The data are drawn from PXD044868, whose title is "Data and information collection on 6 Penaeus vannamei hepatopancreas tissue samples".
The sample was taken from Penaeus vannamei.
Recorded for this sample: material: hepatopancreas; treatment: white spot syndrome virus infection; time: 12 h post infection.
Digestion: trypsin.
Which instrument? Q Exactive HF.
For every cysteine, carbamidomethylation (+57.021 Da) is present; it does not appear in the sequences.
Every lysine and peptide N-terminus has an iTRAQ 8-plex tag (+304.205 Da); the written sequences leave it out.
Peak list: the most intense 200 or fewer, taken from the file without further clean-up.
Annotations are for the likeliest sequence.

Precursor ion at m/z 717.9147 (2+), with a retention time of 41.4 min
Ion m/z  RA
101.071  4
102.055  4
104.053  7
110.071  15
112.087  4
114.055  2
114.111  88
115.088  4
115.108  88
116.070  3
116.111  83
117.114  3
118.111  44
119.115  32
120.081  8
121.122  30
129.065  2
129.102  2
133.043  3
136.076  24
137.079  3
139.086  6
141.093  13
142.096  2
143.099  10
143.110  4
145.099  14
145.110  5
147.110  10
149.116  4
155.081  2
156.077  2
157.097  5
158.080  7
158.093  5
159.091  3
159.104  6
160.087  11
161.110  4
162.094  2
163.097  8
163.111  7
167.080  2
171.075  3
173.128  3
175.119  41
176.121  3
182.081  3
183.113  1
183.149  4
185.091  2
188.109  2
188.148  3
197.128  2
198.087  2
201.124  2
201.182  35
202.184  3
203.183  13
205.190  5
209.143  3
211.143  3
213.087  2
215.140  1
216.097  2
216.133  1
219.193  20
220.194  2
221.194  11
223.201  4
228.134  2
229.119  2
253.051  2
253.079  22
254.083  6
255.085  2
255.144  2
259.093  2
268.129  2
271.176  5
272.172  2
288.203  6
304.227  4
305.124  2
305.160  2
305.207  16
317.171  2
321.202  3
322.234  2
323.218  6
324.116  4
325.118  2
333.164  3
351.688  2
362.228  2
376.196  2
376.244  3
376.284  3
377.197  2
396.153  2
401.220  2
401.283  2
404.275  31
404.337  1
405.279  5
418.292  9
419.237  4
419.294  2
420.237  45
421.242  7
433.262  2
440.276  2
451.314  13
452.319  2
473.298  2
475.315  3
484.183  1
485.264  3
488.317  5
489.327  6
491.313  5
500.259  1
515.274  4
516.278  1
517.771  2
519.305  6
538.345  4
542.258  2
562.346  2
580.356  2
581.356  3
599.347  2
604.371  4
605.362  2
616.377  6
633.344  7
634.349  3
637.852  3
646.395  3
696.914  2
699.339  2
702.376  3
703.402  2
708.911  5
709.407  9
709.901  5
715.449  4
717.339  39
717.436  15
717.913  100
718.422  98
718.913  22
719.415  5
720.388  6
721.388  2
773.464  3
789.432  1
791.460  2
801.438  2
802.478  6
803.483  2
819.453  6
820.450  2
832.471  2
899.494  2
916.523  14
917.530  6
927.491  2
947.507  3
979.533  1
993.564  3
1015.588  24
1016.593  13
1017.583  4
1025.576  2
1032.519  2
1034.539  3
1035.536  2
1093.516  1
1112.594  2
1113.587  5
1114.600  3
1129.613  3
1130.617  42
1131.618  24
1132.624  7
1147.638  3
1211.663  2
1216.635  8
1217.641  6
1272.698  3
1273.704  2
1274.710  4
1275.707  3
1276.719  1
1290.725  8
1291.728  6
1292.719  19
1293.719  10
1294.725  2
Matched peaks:
y1 175.119
y2 288.203
y3 401.283
y4 488.317
y5 616.377
y6 715.449
y7 802.478
y8 916.523
y9 1015.588
b1 420.237
b2 519.305
b3 633.344
b4 720.388
b5 819.453
b6 947.507
b7 1034.539
b8 1147.638
y1-NH3 158.093
y2-NH3 271.176
y5-NH3 599.347
y8-NH3 899.494
b4-H2O 702.376
b5-H2O 801.438
b8-H2O 1129.613
b8-NH3 1130.617
a2 491.313
a3 605.362
a5 791.460
p-H2O^2 708.911
p-NH3^2 709.407
p^2 717.913
Imm-Q 101.071
Imm-R-NH3 112.087
reporter 114.111
reporter 115.108
reporter 116.111
reporter 117.114
reporter 118.111
reporter 119.115
reporter 121.122
y1 iso1 176.121
b1 iso1 421.242
b3 iso1 634.349
p^2 iso1 718.422
b4 iso1 721.388
y7 iso1 803.483
b5 iso1 820.450
y8 iso1 917.530
y9 iso1 1016.593
b7 iso1 1035.536
b8-NH3 iso1 1131.618
b8-NH3 iso2 1132.624
Proposed peptide: DVNSVQSLLR
Assignment confidence: high
Elemental formula: C54[13C]7H107N18[15N]O20 | Explained intensity: 55% | Order not shown by the fragments: none